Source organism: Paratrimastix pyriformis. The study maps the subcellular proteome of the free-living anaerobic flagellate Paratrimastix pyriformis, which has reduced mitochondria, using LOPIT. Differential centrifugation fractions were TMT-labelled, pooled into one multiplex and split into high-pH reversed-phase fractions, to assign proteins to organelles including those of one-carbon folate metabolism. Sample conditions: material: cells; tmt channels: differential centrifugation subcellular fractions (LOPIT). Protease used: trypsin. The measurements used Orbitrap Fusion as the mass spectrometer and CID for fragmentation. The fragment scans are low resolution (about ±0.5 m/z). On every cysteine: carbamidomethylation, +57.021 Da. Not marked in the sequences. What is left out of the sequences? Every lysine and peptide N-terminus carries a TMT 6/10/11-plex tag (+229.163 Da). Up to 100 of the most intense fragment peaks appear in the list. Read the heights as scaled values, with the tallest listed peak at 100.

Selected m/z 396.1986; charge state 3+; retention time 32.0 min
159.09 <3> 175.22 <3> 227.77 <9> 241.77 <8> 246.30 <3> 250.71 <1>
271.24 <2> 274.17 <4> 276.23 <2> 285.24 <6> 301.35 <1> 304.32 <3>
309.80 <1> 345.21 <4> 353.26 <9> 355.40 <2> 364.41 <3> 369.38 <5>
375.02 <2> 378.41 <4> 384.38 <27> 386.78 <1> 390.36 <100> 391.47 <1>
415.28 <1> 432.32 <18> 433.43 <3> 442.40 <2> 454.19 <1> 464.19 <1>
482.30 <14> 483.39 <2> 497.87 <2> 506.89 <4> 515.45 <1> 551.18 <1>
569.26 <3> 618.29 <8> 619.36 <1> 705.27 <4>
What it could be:
1) DHSWQER, confident
Modified residues: only the fixed ones
Molecular formula: C48[13C]4H76N15[15N]O16
Calculated mass: 1185.5730 Da
Neutral mass: 1185.574 Da
Fragment annotation: 390.36 -> precursor-H2O³⁺, 432.32 -> y3, 482.30 -> b2, 353.26 -> y5²⁺, 241.77 -> b2²⁺, 618.29 -> y4, 285.24 -> b3²⁺, 369.38 -> b4-H2O²⁺, 378.41 -> b4²⁺, 345.21 -> b1, 705.27 -> y5, 506.89 -> b6²⁺, 433.43 -> y3 iso1, 175.22 -> y1, 304.32 -> y2, 569.26 -> b3, 159.09 -> imm(W), 497.87 -> b6-H2O²⁺, 483.39 -> b2 iso1, 619.36 -> y4 iso1